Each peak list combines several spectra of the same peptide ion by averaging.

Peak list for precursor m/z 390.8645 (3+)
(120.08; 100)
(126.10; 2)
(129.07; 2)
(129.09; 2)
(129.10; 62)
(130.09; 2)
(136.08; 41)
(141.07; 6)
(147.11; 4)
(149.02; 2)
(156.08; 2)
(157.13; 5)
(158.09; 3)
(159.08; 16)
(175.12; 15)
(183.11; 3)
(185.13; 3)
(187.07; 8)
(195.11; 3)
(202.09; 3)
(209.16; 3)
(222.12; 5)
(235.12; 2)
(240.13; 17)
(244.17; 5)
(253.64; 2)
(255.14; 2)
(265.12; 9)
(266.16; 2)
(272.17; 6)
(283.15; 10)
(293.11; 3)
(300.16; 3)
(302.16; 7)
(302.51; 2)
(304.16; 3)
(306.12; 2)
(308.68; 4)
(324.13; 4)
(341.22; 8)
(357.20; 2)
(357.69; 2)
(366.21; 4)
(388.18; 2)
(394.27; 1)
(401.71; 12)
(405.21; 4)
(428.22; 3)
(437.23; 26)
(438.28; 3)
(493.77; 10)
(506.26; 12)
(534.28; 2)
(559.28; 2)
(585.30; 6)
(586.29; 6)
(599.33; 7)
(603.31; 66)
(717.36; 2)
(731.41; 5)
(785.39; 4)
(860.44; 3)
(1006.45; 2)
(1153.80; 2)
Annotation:
ion	m/z
y1	175.12
y2	304.16
y3	405.21
y4	506.26
y5	603.31
y5++	302.16
y6	731.41
y6++	366.21
y7	860.44
y1-NH3	158.09
y3-NH3	388.18
y5-H2O	585.30
y5-NH3	586.29
y6-H2O++	357.20
y6-NH3++	357.69
a2	283.15
int. YE-CO	265.12
int. YE	293.11
int. PTT	300.16
immonium F	120.08
immonium Y	136.08
Potential peptides: {"FYEKPTTER": "99%"}
Modifications: none; Calculated mass: 1169.5717 Da; Cleavages seen: 7 of 8; Organism: Escherichia coli; Order not fixed by the main ion series: F1-Y2

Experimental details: This one is from Escherichia coli. Frag. method: HCD.